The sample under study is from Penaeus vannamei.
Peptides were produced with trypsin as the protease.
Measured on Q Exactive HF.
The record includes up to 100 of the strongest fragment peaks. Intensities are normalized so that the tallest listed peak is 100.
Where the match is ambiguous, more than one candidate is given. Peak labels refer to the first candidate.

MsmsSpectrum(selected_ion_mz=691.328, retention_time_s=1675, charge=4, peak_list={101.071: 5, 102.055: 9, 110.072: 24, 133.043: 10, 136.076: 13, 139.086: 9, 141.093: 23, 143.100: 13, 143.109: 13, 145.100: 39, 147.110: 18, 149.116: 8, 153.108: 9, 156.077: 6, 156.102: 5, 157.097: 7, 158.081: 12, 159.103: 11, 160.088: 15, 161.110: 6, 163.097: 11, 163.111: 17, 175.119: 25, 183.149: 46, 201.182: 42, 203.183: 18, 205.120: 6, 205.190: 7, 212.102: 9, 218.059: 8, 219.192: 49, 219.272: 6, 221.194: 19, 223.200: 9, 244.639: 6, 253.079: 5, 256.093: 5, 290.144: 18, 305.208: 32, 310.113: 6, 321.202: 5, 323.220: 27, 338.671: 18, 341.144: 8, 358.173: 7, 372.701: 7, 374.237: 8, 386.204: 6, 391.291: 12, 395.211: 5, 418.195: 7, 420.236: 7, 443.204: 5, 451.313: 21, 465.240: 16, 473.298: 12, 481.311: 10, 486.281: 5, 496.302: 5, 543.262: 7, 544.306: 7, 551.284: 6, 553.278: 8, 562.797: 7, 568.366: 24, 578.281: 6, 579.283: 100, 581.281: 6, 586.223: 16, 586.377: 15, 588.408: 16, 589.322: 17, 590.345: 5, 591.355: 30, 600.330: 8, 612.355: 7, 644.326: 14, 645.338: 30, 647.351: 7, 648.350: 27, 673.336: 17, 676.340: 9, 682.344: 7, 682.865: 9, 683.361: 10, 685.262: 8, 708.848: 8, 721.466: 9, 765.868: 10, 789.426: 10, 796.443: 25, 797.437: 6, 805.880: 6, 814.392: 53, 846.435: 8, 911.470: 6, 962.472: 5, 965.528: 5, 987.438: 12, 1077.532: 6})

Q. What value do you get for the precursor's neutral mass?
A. 2761.283 Da, calculated as (m/z − 1.00728) × 4.

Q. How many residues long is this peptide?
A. 17 amino acid residues.

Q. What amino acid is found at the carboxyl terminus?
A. Arginine, i.e. R.

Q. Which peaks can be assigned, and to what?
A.
y1 +R	175.119
y3 +NK[+304.2054]	721.466
y6^2 +QC[+57.0215]D	562.797
y7^2 +Y	644.326
y8^2 +E	708.848
y9^2 +N	765.868
y10^2 +P	814.392
y10^3	543.262
y13^2 +GC[+57.0215]E	987.438
b1 +[+304.2054]-C[+57.0215]	465.240
b2 +N	579.283
b3 +P	676.340
b4 +L	789.426
b5 +G	846.435
y10-17^2	805.880
a2	551.284
a3	648.350
EPN internal	341.144
immonium Q	101.071
immonium E	102.055
immonium C(cam)	133.043
immonium Y	136.076

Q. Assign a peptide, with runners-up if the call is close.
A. [+304.2054]-C[+57.0215]NPLGC[+57.0215]EPNEYQC[+57.0215]DNK[+304.2054]R
Reliability: 99%
Lower-ranked matches: none found